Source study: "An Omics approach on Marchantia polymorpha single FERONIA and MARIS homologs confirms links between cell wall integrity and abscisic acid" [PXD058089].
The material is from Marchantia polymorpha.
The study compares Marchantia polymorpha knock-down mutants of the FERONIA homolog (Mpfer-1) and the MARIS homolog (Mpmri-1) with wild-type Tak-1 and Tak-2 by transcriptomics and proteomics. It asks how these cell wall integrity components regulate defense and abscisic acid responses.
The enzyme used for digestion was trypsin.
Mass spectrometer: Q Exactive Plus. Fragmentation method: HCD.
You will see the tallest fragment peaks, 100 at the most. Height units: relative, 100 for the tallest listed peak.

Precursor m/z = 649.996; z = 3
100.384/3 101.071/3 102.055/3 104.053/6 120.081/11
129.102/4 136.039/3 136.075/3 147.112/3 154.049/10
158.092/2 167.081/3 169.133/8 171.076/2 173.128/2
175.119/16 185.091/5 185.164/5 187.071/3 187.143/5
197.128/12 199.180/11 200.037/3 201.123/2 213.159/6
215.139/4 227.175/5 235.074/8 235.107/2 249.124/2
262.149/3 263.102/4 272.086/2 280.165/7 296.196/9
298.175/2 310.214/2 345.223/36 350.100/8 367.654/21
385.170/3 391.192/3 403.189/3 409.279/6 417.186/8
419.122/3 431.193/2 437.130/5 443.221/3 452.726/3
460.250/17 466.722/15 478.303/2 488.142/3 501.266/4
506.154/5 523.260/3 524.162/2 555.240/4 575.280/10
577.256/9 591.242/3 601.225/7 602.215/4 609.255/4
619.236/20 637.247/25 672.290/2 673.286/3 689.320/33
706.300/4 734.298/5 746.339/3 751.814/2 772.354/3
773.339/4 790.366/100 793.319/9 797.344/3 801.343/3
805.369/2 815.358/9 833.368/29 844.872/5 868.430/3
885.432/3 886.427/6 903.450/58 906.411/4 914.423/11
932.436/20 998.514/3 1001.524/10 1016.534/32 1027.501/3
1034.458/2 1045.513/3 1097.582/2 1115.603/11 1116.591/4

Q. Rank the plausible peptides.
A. SM(ox)DSSLPVVLITNDDGIR, very high, 99%

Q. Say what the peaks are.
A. Imm-M at 104.053 | y1-NH3 at 158.092 | int(PV-CO) at 169.133 | b2-CH4SO at 171.076 | int(SL-CO) at 173.128 | y1 at 175.119 | int(VL-CO) at 185.164 | int(IT-CO) at 187.143 | int(PV) at 197.128 | int(LI-CO) at 199.180 | int(SL) at 201.123 | int(VL) at 213.159 | int(IT) at 215.139 | int(LI) at 227.175 | b2 at 235.074 | int(SLP-H2O) at 280.165 | int(PVV) at 296.196 | int(SLP) at 298.175 | int(LPV) at 310.214 | y3 at 345.223 | b3 at 350.100 | int(LPVV) at 409.279 | b4-H2O at 419.122 | b4 at 437.130 | y4-NH3 at 443.221 | y4 at 460.250 | b5-H2O at 506.154 | b5 at 524.162 | y5 at 575.280 | a6 at 609.255 | b6-H2O at 619.236 | b6 at 637.247 | y6-NH3 at 672.290 | y6 at 689.320 | a7 at 706.300 | b7 at 734.298 | y7-H2O at 772.354 | y7-NH3 at 773.339 | y7 at 790.366 | a8 at 805.369 | b8-H2O at 815.358 | b8 at 833.368 | y8-H2O at 885.432 | y8-NH3 at 886.427 | y8 at 903.450 | b9-H2O at 914.423 | b9 at 932.436 | y9-H2O at 998.514 | y9 at 1016.534 | b10-H2O at 1027.501 | b10 at 1045.513 | y10-H2O at 1097.582 | y10 at 1115.603

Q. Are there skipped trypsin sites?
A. None present.

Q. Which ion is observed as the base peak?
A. The identity of the m/z 790.366 peak is y7: the last 7 residues (TNDDGIR), charge 1+.

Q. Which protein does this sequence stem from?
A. Survival protein SurE-like phosphatase/nucleotidase domain-containing protein (AXG93_2931s1500, A0A176VVX2), residues 67 to 84.

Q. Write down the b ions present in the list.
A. b2, b3, b4, b5, b6, b7, b8, b9 and b10.